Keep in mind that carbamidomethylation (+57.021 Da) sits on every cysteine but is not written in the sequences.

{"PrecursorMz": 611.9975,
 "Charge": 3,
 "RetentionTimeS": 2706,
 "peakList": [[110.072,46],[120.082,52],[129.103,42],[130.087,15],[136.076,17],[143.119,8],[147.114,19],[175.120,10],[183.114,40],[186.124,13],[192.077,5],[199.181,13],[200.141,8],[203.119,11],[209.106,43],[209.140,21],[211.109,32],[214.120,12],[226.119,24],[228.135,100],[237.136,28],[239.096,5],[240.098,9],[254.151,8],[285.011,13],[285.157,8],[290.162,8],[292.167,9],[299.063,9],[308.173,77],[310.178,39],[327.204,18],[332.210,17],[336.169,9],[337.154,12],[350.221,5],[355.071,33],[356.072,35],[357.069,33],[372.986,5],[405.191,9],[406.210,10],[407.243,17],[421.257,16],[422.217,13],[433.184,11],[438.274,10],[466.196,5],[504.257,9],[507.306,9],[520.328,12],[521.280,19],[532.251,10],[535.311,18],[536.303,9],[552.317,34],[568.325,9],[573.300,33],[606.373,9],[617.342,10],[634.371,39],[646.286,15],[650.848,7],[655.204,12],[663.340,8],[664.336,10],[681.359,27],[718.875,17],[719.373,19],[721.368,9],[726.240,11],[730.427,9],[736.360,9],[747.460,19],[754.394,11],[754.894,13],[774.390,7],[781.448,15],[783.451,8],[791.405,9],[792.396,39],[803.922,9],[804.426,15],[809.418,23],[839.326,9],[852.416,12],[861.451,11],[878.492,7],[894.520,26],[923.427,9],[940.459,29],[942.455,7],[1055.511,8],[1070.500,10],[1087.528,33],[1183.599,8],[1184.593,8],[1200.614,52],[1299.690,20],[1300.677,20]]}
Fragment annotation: 147.114: y1, 310.178: y2, 438.274: y3, 552.317: y4, 681.359: y5, 809.418: y6, 940.459: y7, 1087.528: y8, 1200.614: y9, 1299.690: y10, 718.875: y11 2+, 754.394: y12 2+, 803.922: y13 2+, 228.135: b2, 327.204: b3, 634.371: b6, 747.460: b7, 894.520: b8, 129.103: y1-H2O, 130.087: y1-NH3, 292.167: y2-H2O, 664.336: y5-NH3, 791.405: y6-H2O, 792.396: y6-NH3, 923.427: y7-NH3, 1070.500: y8-NH3, 211.109: b2-NH3, 617.342: b6-NH3, 730.427: b7-NH3, 200.141: a2, 606.373: a6, 186.124: internal NV-CO, 209.106: internal AH, 209.140: internal HV-CO, 214.120: internal NV, 237.136: internal HV, 285.157: internal NVA, 308.173: internal VAH, 350.221: internal HVL, 406.210: internal NKY, 407.243: internal VAHV, 421.257: internal AHVL, 422.217: internal NVAH, 110.072: imm(H), 120.082: imm(F), 136.076: imm(Y), 719.373: y11 2+ isotope, 754.894: y12 2+ isotope, 804.426: y13 2+ isotope
Best match: LNVAHVLFMQENKYK (prob. 0.99)
Elemental formula: C84H132N22O22S; Precursor error: +5.4 ppm; Neutral mass: 1832.971 Da; Residues the ladder does not order: L1-N2

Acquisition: Species: Homo sapiens. The proteins underwent trypsin digestion. Precursor fragmentation: HCD.